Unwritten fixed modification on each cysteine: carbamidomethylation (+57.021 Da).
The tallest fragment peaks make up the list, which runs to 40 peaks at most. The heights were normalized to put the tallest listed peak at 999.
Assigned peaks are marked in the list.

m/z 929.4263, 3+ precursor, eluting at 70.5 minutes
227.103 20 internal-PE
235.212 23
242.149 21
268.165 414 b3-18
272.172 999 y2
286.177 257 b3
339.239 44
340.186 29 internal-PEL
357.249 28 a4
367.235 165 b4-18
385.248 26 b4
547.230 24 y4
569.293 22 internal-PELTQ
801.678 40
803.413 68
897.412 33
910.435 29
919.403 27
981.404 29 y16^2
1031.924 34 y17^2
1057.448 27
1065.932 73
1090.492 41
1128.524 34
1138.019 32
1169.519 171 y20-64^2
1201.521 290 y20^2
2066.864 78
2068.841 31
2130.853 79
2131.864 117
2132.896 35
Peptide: ALTVPELTQQM[Oxidation]FDSKNM[Oxidation]MAACDPR
Est. probability: 30%
Lower-ranked matches: ALTVPELTQQM[Oxidation]FDSKNMM[Oxidation]AACDPR (30%); ALTVPELTQQMFDSKNM[Oxidation]M[Oxidation]AACDPR (30%)

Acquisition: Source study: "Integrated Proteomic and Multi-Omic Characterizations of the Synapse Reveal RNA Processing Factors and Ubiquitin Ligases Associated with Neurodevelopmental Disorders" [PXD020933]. The study covers Homo sapiens and Mus musculus. The sample: material: fetal cortex; time: third trimester; extract: postsynaptic density fraction. Digestion enzyme: trypsin. Acquisition: HCD on Q Exactive.